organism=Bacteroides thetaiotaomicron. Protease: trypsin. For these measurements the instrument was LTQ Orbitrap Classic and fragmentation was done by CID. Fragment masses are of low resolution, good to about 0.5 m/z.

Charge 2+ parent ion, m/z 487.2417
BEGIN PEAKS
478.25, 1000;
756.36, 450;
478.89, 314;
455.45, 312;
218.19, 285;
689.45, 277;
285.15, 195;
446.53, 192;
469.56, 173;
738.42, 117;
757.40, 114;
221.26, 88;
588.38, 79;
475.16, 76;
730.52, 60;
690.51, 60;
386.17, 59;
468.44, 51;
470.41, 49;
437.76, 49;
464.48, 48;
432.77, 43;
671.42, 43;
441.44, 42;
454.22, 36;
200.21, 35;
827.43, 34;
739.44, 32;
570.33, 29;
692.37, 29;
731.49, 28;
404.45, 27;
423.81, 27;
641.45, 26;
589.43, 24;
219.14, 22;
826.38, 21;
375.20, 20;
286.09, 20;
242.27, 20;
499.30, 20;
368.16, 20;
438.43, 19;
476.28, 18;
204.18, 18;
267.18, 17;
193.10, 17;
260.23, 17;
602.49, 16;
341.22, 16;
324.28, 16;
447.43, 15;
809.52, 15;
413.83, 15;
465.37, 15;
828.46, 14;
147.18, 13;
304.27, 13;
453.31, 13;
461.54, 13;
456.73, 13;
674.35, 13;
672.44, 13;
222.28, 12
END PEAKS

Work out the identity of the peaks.
200.21 = y2-H2O; 218.19 = y2; 285.15 = b2; 386.17 = b3; 478.25 = precursor-H2O++; 499.30 = b4; 588.38 = y6; 589.43 = y6 isotope; 641.45 = b6; 671.42 = y7-H2O; 689.45 = y7; 690.51 = y7 isotope; 738.42 = b7-H2O; 739.44 = b7-H2O isotope; 756.36 = b7; 757.40 = b7 isotope; 826.38 = y8; 827.43 = b8; 828.46 = b8 isotope

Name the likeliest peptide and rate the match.
M[Oxidation]HTIAADAK (99%)

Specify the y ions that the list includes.
y2, y6, y7 and y8.

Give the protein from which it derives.
YtxH domain-containing protein (DW011_11920, A0A415M0P2), residues 89 to 97 (other genes whose proteins hold it: 4).

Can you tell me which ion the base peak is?
For m/z 478.25, the assignment is precursor-H2O++: the whole peptide after loss of water.